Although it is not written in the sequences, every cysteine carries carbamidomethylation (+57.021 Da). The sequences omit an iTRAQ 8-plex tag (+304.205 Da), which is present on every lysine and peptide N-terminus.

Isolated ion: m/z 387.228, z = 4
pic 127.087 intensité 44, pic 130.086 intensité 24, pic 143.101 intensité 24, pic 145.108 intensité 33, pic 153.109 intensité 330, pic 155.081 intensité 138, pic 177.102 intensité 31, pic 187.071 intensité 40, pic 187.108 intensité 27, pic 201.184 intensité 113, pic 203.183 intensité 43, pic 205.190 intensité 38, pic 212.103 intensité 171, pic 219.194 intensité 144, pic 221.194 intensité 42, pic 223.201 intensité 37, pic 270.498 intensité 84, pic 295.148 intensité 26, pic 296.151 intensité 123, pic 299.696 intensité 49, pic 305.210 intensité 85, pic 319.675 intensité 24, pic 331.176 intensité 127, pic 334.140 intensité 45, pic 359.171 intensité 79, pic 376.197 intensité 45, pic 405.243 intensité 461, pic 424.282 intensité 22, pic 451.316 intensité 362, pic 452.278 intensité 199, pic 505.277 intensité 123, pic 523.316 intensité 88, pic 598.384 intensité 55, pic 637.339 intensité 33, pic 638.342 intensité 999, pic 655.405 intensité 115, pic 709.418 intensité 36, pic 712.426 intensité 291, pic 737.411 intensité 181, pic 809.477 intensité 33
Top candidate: FADVPGGFK (0.99)
Explained intensity: 69% | Protein match: Protein fucoxanthin chlorophyll a/c protein (PTTT1_LOCUS50574, A0A8J9X892) | Residues: 102-110 | Taxon: Phaeodactylum tricornutum | Order taken from the database: none
Annotated peaks: 127.087 internal PG-CO; 155.081 internal PG; 187.071 internal AD; 212.103 internal PGG; 299.696 y2++; 305.210 tag ion; 359.171 internal PGGF; 405.243 y5++; 424.282 a1+; 451.316 y1+; 452.278 b1+; 523.316 b2+; 598.384 y2+; 638.342 b3+; 655.405 y3+; 709.418 a4+; 712.426 y4+; 737.411 b4+; 809.477 y5+

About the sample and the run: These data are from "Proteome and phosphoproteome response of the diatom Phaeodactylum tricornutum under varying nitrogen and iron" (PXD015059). Source species: Phaeodactylum tricornutum. Sample conditions: material: cells. Digestion enzyme: trypsin. What were the spectra measured on? LTQ Orbitrap Velos.